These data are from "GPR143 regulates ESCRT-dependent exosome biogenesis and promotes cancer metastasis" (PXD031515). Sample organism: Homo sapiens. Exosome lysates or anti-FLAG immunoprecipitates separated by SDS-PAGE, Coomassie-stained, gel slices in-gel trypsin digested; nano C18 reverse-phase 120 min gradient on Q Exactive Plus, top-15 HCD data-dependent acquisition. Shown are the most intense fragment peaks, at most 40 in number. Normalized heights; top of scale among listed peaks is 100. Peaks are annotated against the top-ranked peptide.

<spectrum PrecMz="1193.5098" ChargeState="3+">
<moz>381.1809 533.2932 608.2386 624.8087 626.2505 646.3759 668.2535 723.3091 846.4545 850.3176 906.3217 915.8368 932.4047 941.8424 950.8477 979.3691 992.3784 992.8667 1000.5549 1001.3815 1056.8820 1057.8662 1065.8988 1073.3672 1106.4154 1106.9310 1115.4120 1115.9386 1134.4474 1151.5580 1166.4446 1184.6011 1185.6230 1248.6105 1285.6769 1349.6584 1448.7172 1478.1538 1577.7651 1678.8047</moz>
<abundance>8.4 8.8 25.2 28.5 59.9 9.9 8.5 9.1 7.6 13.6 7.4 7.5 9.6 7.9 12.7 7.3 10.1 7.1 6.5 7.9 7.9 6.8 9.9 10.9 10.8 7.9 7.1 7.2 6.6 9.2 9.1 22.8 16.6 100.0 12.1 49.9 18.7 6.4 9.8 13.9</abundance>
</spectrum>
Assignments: -
Putative peptide: no reliable match
Neutral mass: 3577.508 Da